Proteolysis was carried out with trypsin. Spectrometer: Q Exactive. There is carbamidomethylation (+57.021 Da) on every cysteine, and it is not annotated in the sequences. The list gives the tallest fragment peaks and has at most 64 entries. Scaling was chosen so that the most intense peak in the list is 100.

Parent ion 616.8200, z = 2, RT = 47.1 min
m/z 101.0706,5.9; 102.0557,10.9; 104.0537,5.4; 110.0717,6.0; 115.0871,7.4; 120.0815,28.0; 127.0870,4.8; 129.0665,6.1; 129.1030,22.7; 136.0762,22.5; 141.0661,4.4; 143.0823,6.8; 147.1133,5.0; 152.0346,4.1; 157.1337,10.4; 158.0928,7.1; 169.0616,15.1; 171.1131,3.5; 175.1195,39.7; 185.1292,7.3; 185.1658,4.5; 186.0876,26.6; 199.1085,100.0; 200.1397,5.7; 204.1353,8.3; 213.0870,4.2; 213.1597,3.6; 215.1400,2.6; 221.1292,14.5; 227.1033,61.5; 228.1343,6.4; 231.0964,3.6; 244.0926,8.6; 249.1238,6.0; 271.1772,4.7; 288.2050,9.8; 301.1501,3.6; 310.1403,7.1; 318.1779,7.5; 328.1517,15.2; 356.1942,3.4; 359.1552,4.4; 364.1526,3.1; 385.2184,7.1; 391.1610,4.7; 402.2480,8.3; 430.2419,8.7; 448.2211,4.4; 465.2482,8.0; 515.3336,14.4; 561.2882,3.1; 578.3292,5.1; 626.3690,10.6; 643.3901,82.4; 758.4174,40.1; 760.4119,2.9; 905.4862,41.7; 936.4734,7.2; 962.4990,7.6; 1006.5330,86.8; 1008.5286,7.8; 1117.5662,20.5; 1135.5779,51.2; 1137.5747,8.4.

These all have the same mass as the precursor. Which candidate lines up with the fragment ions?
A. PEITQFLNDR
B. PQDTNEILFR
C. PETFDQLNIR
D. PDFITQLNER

Option C, PETFDQLNIR.

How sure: secure
Ions assigned: 175.12 (y1); 288.21 (y2); 402.25 (y3); 515.33 (y4); 643.39 (y5); 758.42 (y6); 905.49 (y7); 1006.53 (y8); 1135.58 (y9); 227.10 (b2); 328.15 (b3); 158.09 (y1-NH3); 271.18 (y2-NH3); 385.22 (y3-NH3); 626.37 (y5-NH3); 1117.57 (y9-H2O); 310.14 (b3-H2O); 199.11 (a2); 200.14 (int LN-CO); 213.09 (int ET-H2O); 221.13 (int TF-CO); 228.13 (int LN); 231.10 (int ET); 244.09 (int DQ); 249.12 (int TF); 356.19 (int QLN); 364.15 (int TFD); 391.16 (int FDQ); 101.07 (immonium Q); 102.06 (immonium E); 120.08 (immonium F)